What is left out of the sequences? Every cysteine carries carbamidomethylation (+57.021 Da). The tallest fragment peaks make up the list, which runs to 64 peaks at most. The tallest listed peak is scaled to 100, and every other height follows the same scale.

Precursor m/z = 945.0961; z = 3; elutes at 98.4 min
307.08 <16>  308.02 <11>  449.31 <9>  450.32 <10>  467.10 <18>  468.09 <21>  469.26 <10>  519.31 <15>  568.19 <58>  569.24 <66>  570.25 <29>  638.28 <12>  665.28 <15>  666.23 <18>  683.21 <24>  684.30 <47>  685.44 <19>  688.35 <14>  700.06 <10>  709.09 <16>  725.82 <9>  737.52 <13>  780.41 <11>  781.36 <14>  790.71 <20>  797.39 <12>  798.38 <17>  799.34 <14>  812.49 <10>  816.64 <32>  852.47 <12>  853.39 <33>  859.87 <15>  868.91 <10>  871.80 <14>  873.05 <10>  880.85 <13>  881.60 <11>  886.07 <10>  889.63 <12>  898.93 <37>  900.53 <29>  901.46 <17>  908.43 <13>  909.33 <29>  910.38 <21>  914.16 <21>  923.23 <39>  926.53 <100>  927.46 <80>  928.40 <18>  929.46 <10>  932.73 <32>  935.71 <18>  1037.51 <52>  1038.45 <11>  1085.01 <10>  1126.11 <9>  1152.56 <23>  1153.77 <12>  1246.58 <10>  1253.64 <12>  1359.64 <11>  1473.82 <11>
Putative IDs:
  LDWSHNFTNMLGYTDPQFTELM(ox)R at M+1 (prob. 0.40)
  LDWSHN(deam)FTNMLGYTDPQFTELM(ox)R (prob. 0.05)
  LDWSHNFTN(deam)MLGYTDPQFTELM(ox)R (prob. 0.05)
Marked peaks (top candidate):
665.28 → y5
812.49 → y6
1037.51 → y8
519.31 → y8++
1152.56 → y9
1253.64 → y10
1473.82 → y12
737.52 → y12++
859.87 → y14++
868.91 → y21+++
900.53 → b7
1246.58 → b10
1359.64 → b11
790.71 → b13++
781.36 → b13-H2O++
889.63 → b15-H2O++
1126.11 → b19-H2O++
700.06 → b12-H2O++ or y11-H2O++
709.09 → y11++ or b12++
901.46 → b7 13C
1038.45 → y8 13C

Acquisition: Sample organism: Mus musculus. The proteins underwent trypsin digestion. The peptide ions were fragmented by CID; the mass spectrometer was LTQ Orbitrap Elite. Expect fragment mass errors of up to 0.5 m/z.